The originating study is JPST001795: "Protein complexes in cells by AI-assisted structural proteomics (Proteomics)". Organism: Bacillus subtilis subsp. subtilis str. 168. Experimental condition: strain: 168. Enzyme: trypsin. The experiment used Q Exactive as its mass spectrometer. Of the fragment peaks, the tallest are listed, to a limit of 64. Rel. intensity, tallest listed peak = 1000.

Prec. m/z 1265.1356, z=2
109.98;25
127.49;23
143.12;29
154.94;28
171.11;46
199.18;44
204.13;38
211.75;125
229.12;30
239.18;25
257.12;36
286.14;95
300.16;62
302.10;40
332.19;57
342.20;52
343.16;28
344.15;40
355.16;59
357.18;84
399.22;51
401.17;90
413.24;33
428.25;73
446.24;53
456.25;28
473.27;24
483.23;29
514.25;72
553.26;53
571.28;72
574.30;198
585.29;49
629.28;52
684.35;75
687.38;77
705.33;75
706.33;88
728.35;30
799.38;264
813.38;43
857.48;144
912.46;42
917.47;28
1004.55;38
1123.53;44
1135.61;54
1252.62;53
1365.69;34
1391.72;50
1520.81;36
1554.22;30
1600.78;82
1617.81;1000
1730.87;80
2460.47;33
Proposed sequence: AVDGLDLDIPEQQMFGLLGANGAGK (prob. 0.99)
Molecular formula: C110H177N29O37S; Error: -0.6 ppm; Protein's organism: Bacillus subtilis; Neutral mass: 2528.257 Da; Residues whose order the peaks leave open: A1-V2, P10-E11, G16-L17, G19-A20, G22-A23, G24-K25
Peak identities:
204.13: y2 +GK
332.19: y4 +GA
446.24: y5 +N
574.30: y7 +GA
687.38: y8 +L
857.48: y10 +GL
1004.55: y11 +F
1135.61: y12 +M
1391.72: y14 +QQ
1617.81: y16 +PE
1730.87: y17 +I
171.11: b2 +AV
286.14: b3 +D
343.16: b4 +G
456.25: b5 +L
571.28: b6 +D
684.35: b7 +L
799.38: b8 +D
912.46: b9 +I
1600.78: y16-NH3
553.26: b6-H2O
143.12: a2
428.25: a5
229.12: int(LD)
342.20: int(LDL)
355.16: int(PEQ)
399.22: int(GLDL)
401.17: int(DGLD)